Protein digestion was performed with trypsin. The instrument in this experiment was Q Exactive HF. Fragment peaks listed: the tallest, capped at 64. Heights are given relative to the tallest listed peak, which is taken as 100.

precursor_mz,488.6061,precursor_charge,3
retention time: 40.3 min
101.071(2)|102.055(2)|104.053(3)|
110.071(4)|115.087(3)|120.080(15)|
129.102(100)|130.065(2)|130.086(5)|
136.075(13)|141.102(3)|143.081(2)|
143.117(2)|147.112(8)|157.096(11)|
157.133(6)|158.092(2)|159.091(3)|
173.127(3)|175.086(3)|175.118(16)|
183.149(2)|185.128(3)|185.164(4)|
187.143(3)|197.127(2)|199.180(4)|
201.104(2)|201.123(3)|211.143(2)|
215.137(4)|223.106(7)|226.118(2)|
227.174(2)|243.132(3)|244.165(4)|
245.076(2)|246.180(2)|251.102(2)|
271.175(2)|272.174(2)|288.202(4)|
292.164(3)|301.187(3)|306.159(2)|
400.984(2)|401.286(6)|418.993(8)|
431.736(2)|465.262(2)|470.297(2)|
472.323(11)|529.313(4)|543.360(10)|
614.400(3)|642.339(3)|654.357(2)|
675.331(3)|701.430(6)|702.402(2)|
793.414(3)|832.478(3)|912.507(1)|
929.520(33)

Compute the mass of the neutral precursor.
It comes to 1462.796 Da, via (m/z − 1.00728) × 3.

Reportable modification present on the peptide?
No modification to report.

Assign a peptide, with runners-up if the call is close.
{"GVSYKPMSAAALLR": 0.99}

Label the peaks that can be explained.
175.118 y1 +R | 288.202 y2 +L | 401.286 y3 +L | 472.323 y4 +A | 543.360 y5 +A | 614.400 y6 +A | 701.430 y7 +S | 832.478 y8 +M | 929.520 y9 +P | 465.262 y9++ | 529.313 y10++ +K | 654.357 y12++ +SY | 157.096 b2 +GV | 158.092 y1-NH3 | 271.175 y2-NH3 | 226.118 b3-H2O | 129.102 a2 | 115.087 int(AA-CO) | 143.081 int(AA) | 157.133 int(AL-CO) | 185.128 int(AL) | 199.180 int(LL-CO) | 223.106 int(SY-CO) | 227.174 int(LL) | 251.102 int(SY) | 292.164 int(YK) | 104.053 immonium M | 136.075 immonium Y

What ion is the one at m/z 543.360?
Ion y5 is the peak at m/z 543.360: the last 5 residues (AALLR), charge 1+.